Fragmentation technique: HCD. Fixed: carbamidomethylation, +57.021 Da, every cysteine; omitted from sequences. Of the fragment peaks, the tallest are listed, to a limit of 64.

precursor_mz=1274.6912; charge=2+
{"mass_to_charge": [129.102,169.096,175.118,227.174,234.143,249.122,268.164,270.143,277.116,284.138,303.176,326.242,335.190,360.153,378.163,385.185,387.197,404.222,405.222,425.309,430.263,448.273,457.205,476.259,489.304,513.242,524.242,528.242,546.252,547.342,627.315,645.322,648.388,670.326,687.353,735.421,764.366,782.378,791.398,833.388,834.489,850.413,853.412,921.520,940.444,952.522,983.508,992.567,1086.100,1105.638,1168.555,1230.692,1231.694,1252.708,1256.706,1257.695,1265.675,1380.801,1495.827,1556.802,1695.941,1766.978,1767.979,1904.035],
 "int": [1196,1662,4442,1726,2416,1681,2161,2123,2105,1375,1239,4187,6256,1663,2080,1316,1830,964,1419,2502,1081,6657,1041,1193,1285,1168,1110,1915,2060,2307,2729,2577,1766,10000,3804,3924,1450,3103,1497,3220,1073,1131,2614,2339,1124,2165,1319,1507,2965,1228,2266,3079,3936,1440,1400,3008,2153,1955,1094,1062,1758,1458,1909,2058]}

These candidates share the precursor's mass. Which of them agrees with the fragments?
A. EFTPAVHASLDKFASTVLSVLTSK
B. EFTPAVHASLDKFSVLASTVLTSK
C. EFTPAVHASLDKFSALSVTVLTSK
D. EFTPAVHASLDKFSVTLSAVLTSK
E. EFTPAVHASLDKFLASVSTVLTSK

EFTPAVHASLDKFLASVSTVLTSK, labeled E. The b and y ions that match come to 21 for A, 23 for B, 23 for C, 21 for D and 26 for E.

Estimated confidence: 0.99
Ion assignments: 129.102 is y1-H2O | 169.096 is internal PA | 234.143 is y2 | 249.122 is a2 | 268.164 is internal PAV | 270.143 is internal TPA | 277.116 is b2 | 335.190 is y3 | 360.153 is b3-H2O | 378.163 is b3 | 405.222 is internal PAVH | 430.263 is y4-H2O | 448.273 is y4 | 457.205 is b4-H2O | 476.259 is internal PAVHA | 528.242 is b5-H2O | 546.252 is b5 | 547.342 is y5 | 627.315 is b6-H2O | 645.322 is b6 | 648.388 is y6 | 735.421 is y7 | 764.366 is b7-H2O | 782.378 is b7 | 834.489 is y8 | 853.412 is b8 | 921.520 is y9 | 940.444 is b9 | 952.522 is y18²⁺ | 1086.100 is y21²⁺ | 1105.638 is y11 | 1168.555 is b11 | 1252.708 is y12 | 1265.675 is p-H2O²⁺ | 1380.801 is y13 | 1495.827 is y14 | 1556.802 is b14 | 1695.941 is y16 | 1766.978 is y17 | 1767.979 is y17+i | 1904.035 is y18